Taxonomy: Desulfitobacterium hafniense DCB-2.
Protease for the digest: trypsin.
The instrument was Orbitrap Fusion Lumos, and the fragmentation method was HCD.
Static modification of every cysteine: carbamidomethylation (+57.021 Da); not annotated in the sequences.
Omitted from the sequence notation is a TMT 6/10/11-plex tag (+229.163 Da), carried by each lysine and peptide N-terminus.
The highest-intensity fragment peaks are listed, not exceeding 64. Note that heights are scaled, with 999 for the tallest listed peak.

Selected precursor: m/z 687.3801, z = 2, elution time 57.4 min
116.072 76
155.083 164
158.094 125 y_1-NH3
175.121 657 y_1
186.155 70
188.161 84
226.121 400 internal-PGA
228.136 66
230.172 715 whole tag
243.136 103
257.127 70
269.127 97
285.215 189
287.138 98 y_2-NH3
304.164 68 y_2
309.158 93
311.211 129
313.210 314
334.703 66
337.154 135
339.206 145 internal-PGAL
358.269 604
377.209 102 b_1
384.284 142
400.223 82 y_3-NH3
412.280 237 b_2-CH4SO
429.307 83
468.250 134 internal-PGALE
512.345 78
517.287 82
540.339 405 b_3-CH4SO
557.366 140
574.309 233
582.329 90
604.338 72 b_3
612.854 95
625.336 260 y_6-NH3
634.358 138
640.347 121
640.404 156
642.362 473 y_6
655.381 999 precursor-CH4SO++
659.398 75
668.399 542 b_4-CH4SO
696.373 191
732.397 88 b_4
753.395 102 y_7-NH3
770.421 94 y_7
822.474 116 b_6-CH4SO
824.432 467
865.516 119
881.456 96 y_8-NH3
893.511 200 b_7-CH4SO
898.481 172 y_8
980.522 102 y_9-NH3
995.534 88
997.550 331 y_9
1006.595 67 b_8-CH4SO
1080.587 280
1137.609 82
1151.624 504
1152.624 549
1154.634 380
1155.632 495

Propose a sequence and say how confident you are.
M(+15.99)VQQPGALER (very strong, 99%)

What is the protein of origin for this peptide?
tRNA-2-methylthio-N(6)-dimethylallyladenosine synthase (miaB, Q24X58), residues 88 to 97.